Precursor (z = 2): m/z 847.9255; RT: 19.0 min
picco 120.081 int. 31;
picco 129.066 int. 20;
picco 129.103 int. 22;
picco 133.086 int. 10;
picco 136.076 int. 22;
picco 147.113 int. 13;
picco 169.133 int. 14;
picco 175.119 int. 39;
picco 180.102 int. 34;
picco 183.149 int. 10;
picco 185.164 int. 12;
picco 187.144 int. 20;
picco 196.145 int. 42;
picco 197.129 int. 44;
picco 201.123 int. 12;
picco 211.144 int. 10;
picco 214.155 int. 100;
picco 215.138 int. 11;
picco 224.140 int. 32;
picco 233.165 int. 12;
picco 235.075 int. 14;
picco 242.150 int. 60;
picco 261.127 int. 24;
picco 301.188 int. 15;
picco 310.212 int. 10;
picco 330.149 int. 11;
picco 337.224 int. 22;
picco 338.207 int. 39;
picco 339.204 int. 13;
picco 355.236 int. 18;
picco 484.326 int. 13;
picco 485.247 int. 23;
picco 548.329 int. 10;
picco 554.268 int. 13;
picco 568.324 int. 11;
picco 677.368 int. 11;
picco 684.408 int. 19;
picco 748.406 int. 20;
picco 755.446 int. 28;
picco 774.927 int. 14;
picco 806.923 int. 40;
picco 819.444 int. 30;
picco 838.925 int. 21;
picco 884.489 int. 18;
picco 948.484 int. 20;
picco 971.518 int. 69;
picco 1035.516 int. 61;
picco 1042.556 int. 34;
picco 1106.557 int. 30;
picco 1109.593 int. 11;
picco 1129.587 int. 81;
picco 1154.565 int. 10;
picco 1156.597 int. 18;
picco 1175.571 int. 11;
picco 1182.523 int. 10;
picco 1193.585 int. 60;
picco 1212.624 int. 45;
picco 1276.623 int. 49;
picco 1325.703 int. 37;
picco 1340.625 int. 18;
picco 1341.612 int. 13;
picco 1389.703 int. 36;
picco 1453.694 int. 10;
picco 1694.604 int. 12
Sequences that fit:
1. QIM[+15.9949]LSASEAAEM[+15.9949]IIR (0.45)
2. QM[+15.9949]ILSASEAAEM[+15.9949]IIR (0.30)
Precursor neutral mass: 1693.836 Da
Peak annotations (first sequence): 175.119 [y1], 214.155 [a2], 224.140 [b2-H2O], 242.150 [b2], 484.326 [y4-CH4SO], 485.247 [b4-NH3], 548.329 [y4], 677.368 [y5], 684.408 [y6-CH4SO], 748.406 [y6], 755.446 [y7-CH4SO], 819.444 [y7], 838.925 [prec-H2O^2], 884.489 [y8-CH4SO], 948.484 [y8], 971.518 [y9-CH4SO], 1035.516 [y9], 1042.556 [y10-CH4SO], 1106.557 [y10], 1129.587 [y11-CH4SO], 1175.571 [y11-H2O], 1193.585 [y11], 1389.703 [y13-CH4SO], 1453.694 [y13]

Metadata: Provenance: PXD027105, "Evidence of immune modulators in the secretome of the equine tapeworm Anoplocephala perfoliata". Adult equine tapeworms were maintained in vitro and their secretome was fractionated by size exclusion chromatography into extracellular vesicles (EVs) and EV-depleted excretory-secretory products (ESP). Proteomics profiled whole EVs, trypsin-shaved EV surface proteins and EV-depleted ESP to identify putative immune modulators, searched against a new de novo transcriptome. The sample: organism: Anoplocephala perfoliata; material: excretory-secretory products (culture supernatant of adult worms); medium: supplemented DMEM; time: 5 h in vitro maintenance. The protease here was trypsin. Tandem mass spectra were obtained on Q Exactive HF.